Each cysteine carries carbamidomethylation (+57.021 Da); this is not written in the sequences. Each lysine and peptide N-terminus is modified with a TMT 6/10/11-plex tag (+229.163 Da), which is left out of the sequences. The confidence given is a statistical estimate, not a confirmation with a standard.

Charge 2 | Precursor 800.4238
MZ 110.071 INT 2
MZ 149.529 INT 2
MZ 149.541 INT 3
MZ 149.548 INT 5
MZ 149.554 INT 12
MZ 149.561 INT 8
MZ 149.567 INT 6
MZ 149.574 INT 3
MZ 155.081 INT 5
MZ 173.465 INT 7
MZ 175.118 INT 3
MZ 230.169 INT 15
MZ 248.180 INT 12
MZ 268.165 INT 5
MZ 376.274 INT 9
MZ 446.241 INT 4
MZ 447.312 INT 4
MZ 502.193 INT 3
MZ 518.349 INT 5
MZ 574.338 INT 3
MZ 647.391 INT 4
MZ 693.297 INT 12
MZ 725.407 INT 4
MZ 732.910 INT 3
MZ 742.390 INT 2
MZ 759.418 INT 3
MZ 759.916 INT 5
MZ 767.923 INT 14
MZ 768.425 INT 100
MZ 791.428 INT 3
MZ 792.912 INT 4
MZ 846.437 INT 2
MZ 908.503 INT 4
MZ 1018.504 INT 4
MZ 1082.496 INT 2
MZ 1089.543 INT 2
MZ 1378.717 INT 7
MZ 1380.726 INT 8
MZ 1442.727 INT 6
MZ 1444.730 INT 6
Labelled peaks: 376.27 [y1 +K] | 447.31 [y2 +A] | 518.35 [y3 +A] | 647.39 [y4 +E] | 908.50 [y6 +NF] | 446.24 [b2 +SE] | 1082.50 [b7] | 742.39 [b5-CH4SO] | 1018.50 [b7-CH4SO] | 1089.54 [b8-CH4SO] | 768.43 [precursor-CH4SO²⁺] | 791.43 [precursor-H2O²⁺] | 230.17 [tag ion]
Ranked matches:
  SEM(ox)VNFEAAK	probable, 90%
Chemical formula: C64[13C]8H116N14[15N]2O22S; Calculated mass: 1598.8380 Da; Matched intensity: 50%; Bonds covered: 6 of 9; Source protein: Coatomer subunit gamma (CTHT_0012100, G0S125); Protein's organism: Chaetomium thermophilum; Observed mass: 1598.833 Da

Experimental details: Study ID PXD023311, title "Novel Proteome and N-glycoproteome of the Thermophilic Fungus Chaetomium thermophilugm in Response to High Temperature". This sample is of Thermochaetoides thermophila origin. Sample conditions: strain: CGMCC 3.17990; material: mycelium; medium: CCM medium; time: 3 days growth; temperature: 30, 50 and 55 °C mixed in one TMT set; fraction: 12. The digesting enzyme was trypsin. Acquired on Q Exactive Plus with HCD.